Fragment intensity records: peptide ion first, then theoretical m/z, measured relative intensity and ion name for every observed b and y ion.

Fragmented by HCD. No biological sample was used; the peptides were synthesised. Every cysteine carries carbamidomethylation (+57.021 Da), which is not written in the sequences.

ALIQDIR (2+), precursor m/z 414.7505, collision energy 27
175.119	6	y1
185.128	43	b2
266.148	2	y4²⁺
288.203	63	y2
298.213	4	b3
322.690	25	y5²⁺
379.232	3	y6²⁺
403.230	24	y3
531.289	79	y4
644.373	100	y5
757.457	3	y6

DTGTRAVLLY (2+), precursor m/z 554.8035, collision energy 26
182.081	60	y1
217.082	4	b2
295.165	28	y2
351.182	5	b7²⁺
407.725	19	b8²⁺
464.267	8	b9²⁺
531.252	2	b5
602.289	3	b6
701.358	27	b7
814.442	100	b8
892.525	9	y8
927.526	79	b9

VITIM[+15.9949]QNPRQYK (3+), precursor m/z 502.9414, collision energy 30
147.113	13	y1
213.160	22	b2
310.176	3	y2
314.207	3	b3
438.235	2	y3
467.249	2	y7²⁺
540.766	39	y8²⁺
594.336	2	y4
597.308	21	y9²⁺
647.832	100	y10²⁺
680.856	1	b11²⁺
691.389	13	y5
704.374	15	y11²⁺
805.432	7	y6
933.490	7	y7
1080.526	7	y8

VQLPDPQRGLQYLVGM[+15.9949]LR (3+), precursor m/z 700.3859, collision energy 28
228.134	69	b2
341.218	18	b3
492.260	5	y4
591.328	7	y5
616.841	2	b11²⁺
661.374	2	y11²⁺
698.373	2	b12²⁺
704.412	3	y6
773.930	43	y13²⁺
831.443	4	y14²⁺
867.476	4	y7
879.970	100	y15²⁺
936.512	32	y16²⁺
995.534	1	y8
1104.616	1	b10

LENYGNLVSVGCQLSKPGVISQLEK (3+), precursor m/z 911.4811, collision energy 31
147.113	13	y1
243.134	62	b2
276.155	14	y2
357.177	47	b3
389.239	15	y3
485.782	3	y9²⁺
517.298	6	y4
520.240	7	b4
549.830	3	y10²⁺
577.262	5	b5
604.330	30	y5
691.305	4	b6
713.917	2	y13²⁺
717.414	17	y6
793.932	3	y14²⁺
804.389	8	b7
816.483	2	y7
822.443	20	y15²⁺
871.977	11	y16²⁺
873.504	7	y8
903.457	4	b8
915.493	36	y17²⁺
965.027	23	y18²⁺
970.557	100	y9
1021.569	9	y19²⁺
1078.591	5	y20²⁺
1098.652	14	y10
1107.102	10	y21²⁺
1185.684	25	y11
1188.633	4	y22²⁺
1245.655	4	y23²⁺
1298.768	12	y12
1586.857	2	y14
1643.879	12	y15
1742.947	2	y16
1829.979	4	y17

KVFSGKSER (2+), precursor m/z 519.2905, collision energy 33
175.119	12	y1
228.171	6	b2
332.175	3	y6²⁺
391.194	4	y3
405.709	15	y7²⁺
455.243	4	y8²⁺
519.293	100	b5
576.310	12	y5
663.342	25	y6
810.410	96	y7
909.479	36	y8

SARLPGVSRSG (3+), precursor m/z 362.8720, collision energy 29
158.092	3	b3²⁺
159.076	3	b2
163.071	2	y2
214.634	2	b4²⁺
253.140	2	y5²⁺
263.161	3	b5²⁺
291.672	4	b6²⁺
315.178	37	b3
319.172	4	y3
330.177	11	y7²⁺
406.204	100	y4
428.262	40	b4
464.770	28	y9²⁺
500.288	32	y10²⁺
505.273	23	y5
562.294	59	y6
582.336	61	b6
659.347	10	y7
681.404	1	b7
772.431	1	y8

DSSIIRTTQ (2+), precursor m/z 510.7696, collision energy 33
147.076	42	y1
203.066	26	b2
248.124	10	y2
290.098	10	b3
309.682	2	y5²⁺
349.172	3	y3
366.224	3	y6²⁺
403.182	4	b4
505.273	39	y4
618.357	100	y5
731.441	27	y6
773.415	2	b7
818.473	32	y7
874.463	4	b8

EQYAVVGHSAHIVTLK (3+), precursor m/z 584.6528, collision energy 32
147.113	41	y1
258.108	36	b2
260.197	23	y2
355.732	2	y6²⁺
361.245	28	y3
421.172	4	b3
434.766	3	y8²⁺
460.313	14	y4
503.296	27	y9²⁺
531.806	61	y10²⁺
573.397	8	y5
581.341	100	y11²⁺
590.281	2	b11²⁺
630.875	56	y12²⁺
666.393	68	y13²⁺
710.456	9	y6
747.925	61	y14²⁺
781.493	10	y7
803.423	8	b15²⁺
868.525	30	y8
1005.584	6	y9
1062.605	22	y10
1161.674	6	y11

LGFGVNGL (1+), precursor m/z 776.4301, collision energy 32
171.113	12	b2
189.123	16	y2
303.166	56	y3
318.181	23	b3
375.203	100	b4
459.256	8	y5
474.271	32	b5
588.314	24	b6
606.325	11	y6
645.336	16	b7
663.346	7	y7